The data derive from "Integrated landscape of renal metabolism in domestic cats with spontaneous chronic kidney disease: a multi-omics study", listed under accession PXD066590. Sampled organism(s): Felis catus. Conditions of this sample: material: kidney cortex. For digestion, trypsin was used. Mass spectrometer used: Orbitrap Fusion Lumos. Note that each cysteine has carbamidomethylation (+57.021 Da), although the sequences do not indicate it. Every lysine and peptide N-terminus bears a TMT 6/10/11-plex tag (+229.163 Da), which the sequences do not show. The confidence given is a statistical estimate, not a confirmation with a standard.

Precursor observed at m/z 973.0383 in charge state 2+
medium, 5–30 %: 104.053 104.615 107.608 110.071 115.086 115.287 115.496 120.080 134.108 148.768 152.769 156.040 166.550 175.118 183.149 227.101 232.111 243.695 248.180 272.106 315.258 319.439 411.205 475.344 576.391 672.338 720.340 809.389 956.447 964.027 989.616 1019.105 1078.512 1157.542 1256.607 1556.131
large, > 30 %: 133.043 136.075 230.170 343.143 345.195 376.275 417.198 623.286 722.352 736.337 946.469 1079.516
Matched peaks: 376.275 is y1; 475.344 is y2; 576.391 is y3; 989.616 is y8; 345.195 is b1; 623.286 is b3; 722.352 is b4; 809.389 is b5; 956.447 is b6; 1157.542 is b9; 1256.607 is b10; 964.027 is prec-H2O^2+; 120.080 is imm. F; 136.075 is imm. Y; 230.170 is intact tag
Best candidate: DYDVSFGSGVLTVK
ID confidence: secure, 99%
Matched intensity: 44%; Cleavages seen: 10 of 13; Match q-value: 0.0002; Species: Felis catus